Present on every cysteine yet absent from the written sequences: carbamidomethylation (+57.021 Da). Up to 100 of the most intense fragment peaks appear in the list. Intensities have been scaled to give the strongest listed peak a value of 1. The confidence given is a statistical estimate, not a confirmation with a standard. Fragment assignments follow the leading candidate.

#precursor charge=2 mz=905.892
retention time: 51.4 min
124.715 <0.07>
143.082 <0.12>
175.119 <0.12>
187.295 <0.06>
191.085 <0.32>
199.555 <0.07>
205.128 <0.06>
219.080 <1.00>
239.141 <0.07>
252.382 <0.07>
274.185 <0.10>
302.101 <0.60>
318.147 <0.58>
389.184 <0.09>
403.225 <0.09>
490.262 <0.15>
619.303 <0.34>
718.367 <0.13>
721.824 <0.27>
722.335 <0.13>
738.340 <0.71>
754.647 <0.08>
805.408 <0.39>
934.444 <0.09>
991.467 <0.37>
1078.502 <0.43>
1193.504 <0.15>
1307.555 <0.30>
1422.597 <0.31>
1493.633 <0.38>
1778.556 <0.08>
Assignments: 175.119: y1 +R, 274.185: y2 +V, 403.225: y3 +E, 490.262: y4 +S, 619.303: y5 +E, 718.367: y6 +V, 805.408: y7 +S, 934.444: y8 +E, 991.467: y9 +G, 1078.502: y10 +S, 1307.555: y12 +ND, 1422.597: y13 +D, 1493.633: y14 +A, 219.080: b2 +SM, 318.147: b3 +V, 389.184: b4 +A, 191.085: a2
Possible identities: {"SMVADNDSGESVESEVR": "very strong, 99%"}
Mods: none; Share of listed intensity explained: 67%; Bond coverage: 14 of 16

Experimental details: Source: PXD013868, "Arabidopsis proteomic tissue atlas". Taxonomy: Arabidopsis thaliana. Sample details: strain: Columbia-0; genotype: wild type. Proteins were subjected to digestion with trypsin. The instrument in this experiment was Q Exactive HF; ions were fragmented by HCD.